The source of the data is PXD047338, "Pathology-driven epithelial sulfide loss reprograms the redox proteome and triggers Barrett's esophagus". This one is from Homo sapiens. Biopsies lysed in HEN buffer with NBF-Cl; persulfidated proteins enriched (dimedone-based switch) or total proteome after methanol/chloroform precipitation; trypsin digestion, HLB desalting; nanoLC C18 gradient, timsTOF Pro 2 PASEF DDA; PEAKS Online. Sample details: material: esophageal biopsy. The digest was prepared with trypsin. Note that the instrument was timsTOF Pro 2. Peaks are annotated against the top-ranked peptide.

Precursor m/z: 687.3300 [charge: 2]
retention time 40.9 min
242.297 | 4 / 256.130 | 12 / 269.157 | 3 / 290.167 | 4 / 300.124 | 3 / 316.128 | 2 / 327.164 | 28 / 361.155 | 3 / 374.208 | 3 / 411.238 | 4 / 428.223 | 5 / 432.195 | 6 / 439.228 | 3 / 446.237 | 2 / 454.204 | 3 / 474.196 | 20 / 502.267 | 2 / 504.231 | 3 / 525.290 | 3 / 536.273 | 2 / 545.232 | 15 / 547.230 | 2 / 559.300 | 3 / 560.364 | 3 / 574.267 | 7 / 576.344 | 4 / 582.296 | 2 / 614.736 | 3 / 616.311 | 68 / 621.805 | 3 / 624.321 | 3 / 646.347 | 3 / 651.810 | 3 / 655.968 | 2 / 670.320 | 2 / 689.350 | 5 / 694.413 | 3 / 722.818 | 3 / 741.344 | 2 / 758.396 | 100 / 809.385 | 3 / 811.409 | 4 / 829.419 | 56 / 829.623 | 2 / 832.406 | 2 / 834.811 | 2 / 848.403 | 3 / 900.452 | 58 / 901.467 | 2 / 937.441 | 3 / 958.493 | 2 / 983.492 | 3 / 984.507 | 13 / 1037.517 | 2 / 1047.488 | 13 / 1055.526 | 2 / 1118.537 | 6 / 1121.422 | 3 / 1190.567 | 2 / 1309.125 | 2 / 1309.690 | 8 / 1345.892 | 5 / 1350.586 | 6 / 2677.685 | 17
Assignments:
y4 374.21
y6 +GA 502.27
y7 +G 559.30
y8 +G 616.31
y10 +AA 758.40
y11 +A 829.42
y12 +A 900.45
y13 +M(+15.99) 1047.49
y14 +A 1118.54
b3 +(+42.01)-AAA 256.13
b4 +A 327.16
b5 +M(+15.99) 474.20
b6 +A 545.23
y5-17 428.22
y9-17 670.32
y10-17 741.34
y13-64 983.49
Leading candidate: (+42.01)-AAAAM(+15.99)AAAAGGGAGAAR, 0.99
PTMs: acetylation on the N-terminus and oxidation on M5; Chemical formula: C54H92N20O20S; Monoisotopic mass: 1372.6517 Da; Precursor error: -4.6 ppm; Share of listed intensity explained: 69%; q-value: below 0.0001; From protein: ADP-ribosylhydrolase ARH3 (ADPRS, Q9NX46); Observed mass: 1372.645 Da; Residues the ladder does not order: A1-A3, G12-A13, G14-R17